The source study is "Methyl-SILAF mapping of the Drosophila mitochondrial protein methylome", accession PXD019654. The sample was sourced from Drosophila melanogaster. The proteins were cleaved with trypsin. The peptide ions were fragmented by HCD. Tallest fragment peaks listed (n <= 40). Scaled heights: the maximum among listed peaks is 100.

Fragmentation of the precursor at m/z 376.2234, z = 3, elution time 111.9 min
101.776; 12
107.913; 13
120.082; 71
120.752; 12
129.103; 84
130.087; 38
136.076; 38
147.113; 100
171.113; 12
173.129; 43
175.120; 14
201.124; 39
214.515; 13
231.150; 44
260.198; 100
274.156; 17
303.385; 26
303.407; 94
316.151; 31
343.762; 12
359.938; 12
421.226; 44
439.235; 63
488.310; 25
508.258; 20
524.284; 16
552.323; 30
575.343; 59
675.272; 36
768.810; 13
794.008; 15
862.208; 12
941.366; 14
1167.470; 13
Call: KYFLSLDLK, probability 0.99
Mods: none
Chemical formula: C55H87N11O14
Calculated monoisotopic mass: 1125.6434 Da
Protein match: Very long-chain-fatty-acid--CoA ligase bubblegum (bgm, Q9V3S9)
Location: 406-414
Taxon: Drosophila melanogaster
Measured neutral mass: 1125.648 Da
Labelled peaks:
| m/z | ion |
|---|---|
| 120.082 | imm(F) |
| 129.103 | y1-H2O |
| 130.087 | y1-NH3 |
| 136.076 | imm(Y) |
| 147.113 | y1 |
| 173.129 | LS-CO internal |
| 201.124 | LS internal |
| 260.198 | y2 |
| 274.156 | b2-H2O |
| 316.151 | SLD internal |
| 421.226 | b3-H2O |
| 439.235 | b3 |
| 488.310 | y4 |
| 552.323 | b4 |
| 575.343 | y5 |